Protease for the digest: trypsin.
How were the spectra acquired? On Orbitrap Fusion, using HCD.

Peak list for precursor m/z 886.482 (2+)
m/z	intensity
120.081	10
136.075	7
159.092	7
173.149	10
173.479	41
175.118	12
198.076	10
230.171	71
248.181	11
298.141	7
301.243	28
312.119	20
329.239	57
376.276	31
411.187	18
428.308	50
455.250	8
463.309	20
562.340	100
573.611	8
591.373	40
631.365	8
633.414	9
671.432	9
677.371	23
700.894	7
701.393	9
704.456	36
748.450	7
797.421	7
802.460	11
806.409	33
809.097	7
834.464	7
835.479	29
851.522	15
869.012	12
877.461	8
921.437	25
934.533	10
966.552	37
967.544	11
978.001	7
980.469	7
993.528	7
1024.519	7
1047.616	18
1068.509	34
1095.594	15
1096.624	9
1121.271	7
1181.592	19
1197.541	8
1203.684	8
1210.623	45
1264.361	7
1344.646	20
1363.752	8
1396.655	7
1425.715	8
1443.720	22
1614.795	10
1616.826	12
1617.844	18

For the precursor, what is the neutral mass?
1770.949 Da, i.e. (m/z − 1.00728) × 2.

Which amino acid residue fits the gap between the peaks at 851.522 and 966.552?
Measured gap 115.030 versus residue mass 115.027: a match to aspartate (D).

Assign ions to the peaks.
376.276 y1 +K(tmt); 562.340 y3 +GE; 677.371 y4 +N(deam); 806.409 y5 +E; 921.437 y6 +D; 1068.509 y7 +F; 1181.592 y8 +L; 1344.646 y9 +Y; 1443.720 y10 +V; 329.239 b1 +(tmt)-V; 428.308 b2 +V; 591.373 b3 +Y; 704.456 b4 +L; 851.522 b5 +F; 966.552 b6 +D; 1095.594 b7 +E; 1210.623 b8 +N(deam); 1425.715 y10-H2O; 301.243 a1; 120.081 immonium F; 136.075 immonium Y; 230.171 whole tag

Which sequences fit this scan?
(tmt)-VVYLFDEN(deam)GEK(tmt)
Est. probability: 0.99

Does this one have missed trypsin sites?
Missed cleavages: none.

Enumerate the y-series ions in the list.
y1, y3, y4, y5, y6, y7, y8, y9 and y10.

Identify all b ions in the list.
b1, b2, b3, b4, b5, b6, b7 and b8.